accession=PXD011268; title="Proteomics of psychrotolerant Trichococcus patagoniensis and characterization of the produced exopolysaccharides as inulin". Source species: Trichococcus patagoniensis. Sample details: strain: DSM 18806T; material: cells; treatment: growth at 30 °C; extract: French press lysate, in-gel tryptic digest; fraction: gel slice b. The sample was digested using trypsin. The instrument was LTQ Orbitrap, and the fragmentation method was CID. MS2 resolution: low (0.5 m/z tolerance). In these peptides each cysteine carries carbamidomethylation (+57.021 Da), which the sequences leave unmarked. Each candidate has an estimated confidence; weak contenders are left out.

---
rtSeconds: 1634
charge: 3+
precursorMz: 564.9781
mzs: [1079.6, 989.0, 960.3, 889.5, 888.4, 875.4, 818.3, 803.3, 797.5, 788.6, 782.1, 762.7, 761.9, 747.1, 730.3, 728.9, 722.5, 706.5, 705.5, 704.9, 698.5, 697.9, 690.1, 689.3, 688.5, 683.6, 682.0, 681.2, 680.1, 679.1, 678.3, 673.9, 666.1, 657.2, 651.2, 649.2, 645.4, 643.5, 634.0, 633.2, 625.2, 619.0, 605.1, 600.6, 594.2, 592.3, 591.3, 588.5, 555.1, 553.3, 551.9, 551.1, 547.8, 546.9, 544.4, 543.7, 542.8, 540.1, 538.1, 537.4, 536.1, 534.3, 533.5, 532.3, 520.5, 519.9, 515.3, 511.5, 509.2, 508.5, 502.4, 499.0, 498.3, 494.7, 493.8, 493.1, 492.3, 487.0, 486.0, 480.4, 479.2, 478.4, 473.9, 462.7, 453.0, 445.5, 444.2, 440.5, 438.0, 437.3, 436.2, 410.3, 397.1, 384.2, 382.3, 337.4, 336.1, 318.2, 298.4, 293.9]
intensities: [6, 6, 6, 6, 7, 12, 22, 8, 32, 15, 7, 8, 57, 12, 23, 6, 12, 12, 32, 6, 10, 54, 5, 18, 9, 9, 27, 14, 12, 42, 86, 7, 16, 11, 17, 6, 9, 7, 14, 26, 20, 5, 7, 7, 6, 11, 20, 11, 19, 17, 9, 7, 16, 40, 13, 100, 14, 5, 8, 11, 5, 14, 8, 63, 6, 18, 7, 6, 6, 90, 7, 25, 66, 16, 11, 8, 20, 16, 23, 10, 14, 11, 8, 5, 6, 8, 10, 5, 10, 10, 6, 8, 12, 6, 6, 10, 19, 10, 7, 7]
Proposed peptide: VAKEM[Oxidation]GDKINFLGVR [almost certain]
Chemical formula: C74H125N21O22S; Share of listed intensity explained: 31%; Bonds covered: 10 of 14; Protein match: Nicotinate phosphoribosyltransferase (C8U37_106171, A0A2T5IMK1); Position in protein: 248-262; Organism: Trichococcus patagoniensis; Neutral mass: 1691.912 Da; Residues the ladder does not order: M5-D7, G13-R15
What each peak is: 508.5 is y13^3 | 532.3 is y14^3 | 761.9 is y13^2 | 697.9 is y12^2 | 797.5 is y14^2 | 705.5 is y6 | 682.0 is b12^2 | 633.2 is y11^2 | 818.3 is y7 | 591.3 is y5 | 625.2 is b11^2 | 494.7 is b9^2 | 706.5 is y6 M+1 | 747.1 is b7 | 875.4 is b8 | 444.2 is y4 | 551.9 is b10^2